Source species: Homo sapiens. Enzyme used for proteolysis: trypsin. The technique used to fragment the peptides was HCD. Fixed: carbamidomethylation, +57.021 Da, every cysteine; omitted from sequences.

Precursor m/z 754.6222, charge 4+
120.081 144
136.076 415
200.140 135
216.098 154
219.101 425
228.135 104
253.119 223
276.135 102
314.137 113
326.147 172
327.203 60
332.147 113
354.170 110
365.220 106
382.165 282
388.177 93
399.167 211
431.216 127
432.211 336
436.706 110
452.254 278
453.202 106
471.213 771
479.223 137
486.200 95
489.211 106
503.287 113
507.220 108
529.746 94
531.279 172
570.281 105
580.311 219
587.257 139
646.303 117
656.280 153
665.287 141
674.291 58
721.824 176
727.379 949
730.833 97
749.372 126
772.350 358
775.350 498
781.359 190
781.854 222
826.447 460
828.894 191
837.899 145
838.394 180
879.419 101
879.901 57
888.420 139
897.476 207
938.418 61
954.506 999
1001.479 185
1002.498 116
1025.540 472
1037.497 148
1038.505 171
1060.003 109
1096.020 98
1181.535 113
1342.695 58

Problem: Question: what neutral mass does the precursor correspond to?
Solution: The calculation (m/z − 1.00728) × 4 returns 3014.460 Da.

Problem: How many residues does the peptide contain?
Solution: Residue count: 28.

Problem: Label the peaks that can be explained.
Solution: {"y9": 954.506, "y6": 727.379, "b7": 775.350, "y10": 1025.540, "y7": 826.447, "b14-18(2+)": 772.350, "y4": 452.254, "b14(2+) iso1": 781.854, "y5": 580.311, "PWN[+0.9840] internal": 399.167, "y8": 897.476, "b15-18(2+)": 828.894, "b14(2+)": 781.359, "b15(2+) iso1": 838.394, "b13-18(2+)": 721.824, "SQ internal": 216.098, "b15(2+)": 837.899, "F immonium": 120.081, "b12-18(2+)": 665.287, "b10(2+)": 587.257, "b16(2+)": 888.420, "y2-18": 200.140, "b4": 431.216, "b6": 646.303, "b3-18": 314.137, "b3": 332.147, "b8(2+)": 436.706, "b20(2+)": 1060.003, "y3": 365.220, "GAV internal": 228.135, "FQ internal": 276.135, "b16-18(2+)": 879.419, "b13(2+)": 730.833, "PWN[+0.9840]S internal": 486.200, "b9(2+)": 529.746, "b7(2+)": 388.177, "b12(2+)": 674.291, "b16-17(2+)": 879.901}

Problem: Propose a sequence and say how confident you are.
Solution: GHHVSQEPWN[+0.9840]SSITLTSQAGAVFQSFAK 99%